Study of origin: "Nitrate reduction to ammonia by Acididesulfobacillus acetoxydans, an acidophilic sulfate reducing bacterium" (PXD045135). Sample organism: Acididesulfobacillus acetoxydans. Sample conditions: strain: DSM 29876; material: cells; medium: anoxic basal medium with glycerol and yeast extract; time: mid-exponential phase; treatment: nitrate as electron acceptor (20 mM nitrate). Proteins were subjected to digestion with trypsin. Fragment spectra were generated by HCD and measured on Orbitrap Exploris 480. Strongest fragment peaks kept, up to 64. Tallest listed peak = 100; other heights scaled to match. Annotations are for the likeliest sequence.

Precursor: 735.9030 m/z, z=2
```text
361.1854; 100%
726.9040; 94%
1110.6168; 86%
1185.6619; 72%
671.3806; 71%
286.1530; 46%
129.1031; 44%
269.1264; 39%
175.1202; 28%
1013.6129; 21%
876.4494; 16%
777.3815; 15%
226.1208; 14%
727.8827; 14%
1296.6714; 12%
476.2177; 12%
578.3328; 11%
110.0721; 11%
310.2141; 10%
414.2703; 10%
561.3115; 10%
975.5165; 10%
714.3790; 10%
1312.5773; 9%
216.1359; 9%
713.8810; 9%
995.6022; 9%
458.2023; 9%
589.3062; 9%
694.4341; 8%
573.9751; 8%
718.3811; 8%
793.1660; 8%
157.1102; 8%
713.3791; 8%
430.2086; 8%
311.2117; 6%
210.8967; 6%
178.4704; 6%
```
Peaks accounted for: y3 361.1854, prec-H2O++ 726.9040, b10 1110.6168, y11 1185.6619, y12++ 671.3806, b2 286.1530, b2-NH3 269.1264, y1 175.1202, y8 876.4494, y7 777.3815, b12 1296.6714, y4 476.2177, b5-NH3 578.3328, PLV internal 310.2141, y9 975.5165, b9 995.6022, y4-H2O 458.2023, b6 694.4341, y1-H2O 157.1102, y8-NH3++ 430.2086
Call: ERPLVVLTSN[Deamidated]GER 0.99
Mods: deamidation on N10
Molecular formula: C62H107N19O22
Calculated monoisotopic mass: 1469.7838 Da
Mass error: +5.2 ppm
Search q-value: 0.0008
Neutral mass: 1469.791 Da
Residues whose order the peaks leave open: P3-L4, L7-S9, G11-E12